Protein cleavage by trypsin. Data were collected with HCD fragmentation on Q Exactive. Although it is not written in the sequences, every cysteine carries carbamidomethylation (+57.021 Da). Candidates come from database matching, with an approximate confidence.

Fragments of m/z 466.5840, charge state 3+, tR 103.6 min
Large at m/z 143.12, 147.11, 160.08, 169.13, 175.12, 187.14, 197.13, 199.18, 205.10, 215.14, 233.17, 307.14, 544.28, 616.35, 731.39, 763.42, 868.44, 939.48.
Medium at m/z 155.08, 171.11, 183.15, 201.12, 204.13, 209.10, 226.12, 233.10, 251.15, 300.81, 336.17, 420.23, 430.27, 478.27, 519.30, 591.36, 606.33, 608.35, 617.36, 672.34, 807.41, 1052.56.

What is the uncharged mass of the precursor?
1396.730 Da, found by subtracting 1.00728 from the m/z and multiplying the difference by 3.

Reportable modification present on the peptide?
None to report.

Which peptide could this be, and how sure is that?
MTILAHDWAALR
Assignment confidence: 99%

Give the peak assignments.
{"y5": 616.35, "y6": 731.39, "y1": 175.12, "y8": 939.48, "y7": 868.44, "a2": 205.10, "y9": 1052.56, "y4": 430.27, "b2": 233.10}